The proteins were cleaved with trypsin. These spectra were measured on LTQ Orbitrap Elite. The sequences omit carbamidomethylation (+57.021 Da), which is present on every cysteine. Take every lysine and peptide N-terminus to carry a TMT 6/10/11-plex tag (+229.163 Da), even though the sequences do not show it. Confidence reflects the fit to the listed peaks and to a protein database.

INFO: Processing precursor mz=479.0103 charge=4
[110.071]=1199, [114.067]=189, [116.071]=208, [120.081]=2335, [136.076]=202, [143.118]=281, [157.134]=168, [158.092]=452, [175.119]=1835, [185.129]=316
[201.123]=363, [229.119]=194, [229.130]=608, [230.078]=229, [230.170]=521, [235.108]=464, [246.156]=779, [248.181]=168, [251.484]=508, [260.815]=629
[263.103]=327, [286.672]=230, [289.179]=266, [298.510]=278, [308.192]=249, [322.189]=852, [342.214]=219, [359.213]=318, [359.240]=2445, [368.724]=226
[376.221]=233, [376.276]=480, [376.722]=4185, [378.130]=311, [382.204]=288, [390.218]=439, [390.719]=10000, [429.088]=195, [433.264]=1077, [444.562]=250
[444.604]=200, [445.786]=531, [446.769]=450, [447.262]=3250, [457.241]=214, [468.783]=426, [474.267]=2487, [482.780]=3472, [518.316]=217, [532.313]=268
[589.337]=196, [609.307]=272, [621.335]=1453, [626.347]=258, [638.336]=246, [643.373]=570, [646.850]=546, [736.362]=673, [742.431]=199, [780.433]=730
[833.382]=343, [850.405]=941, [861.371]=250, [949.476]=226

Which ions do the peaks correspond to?
175.119 y1 +R | 246.156 y2 +A | 359.240 y3 +L | 474.267 y4 +D | 621.335 y5 +F | 736.362 y6 +D | 850.405 y7 +N | 949.476 y8 +V | 286.672 b3++ +RGE | 643.373 b4 +A | 322.189 b4++ | 780.433 b5 +H | 390.719 b5++ | 260.815 b5+++ | 447.262 b6++ +L | 298.510 b6+++ | 482.780 b7++ +A | 532.313 b8++ +V | 589.337 b9++ +N | 646.850 b10++ +D | 158.092 y1-NH3 | 229.130 y2-NH3 | 342.214 y3-NH3 | 457.241 y4-NH3 | 833.382 y7-NH3 | 626.347 b4-NH3 | 382.204 b5-NH3++ | 638.336 b10-NH3++ | 157.134 internal LA-CO | 185.129 internal LA | 201.123 internal DL-CO | 229.119 internal DL | 230.078 internal ND | 235.108 internal DF-CO | 263.103 internal DF | 378.130 internal DFD | 110.071 imm. H | 120.081 imm. F | 230.170 whole tag

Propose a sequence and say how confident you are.
RGEAHLAVNDFDLAR
Match confidence: 99%
Also possible: none close

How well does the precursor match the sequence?
The calculated value is m/z 479.0102, and the resulting error is +0.2 ppm.

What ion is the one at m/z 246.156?
Identity of m/z 246.156: y2 - the last 2 residues (AR), charge 1+.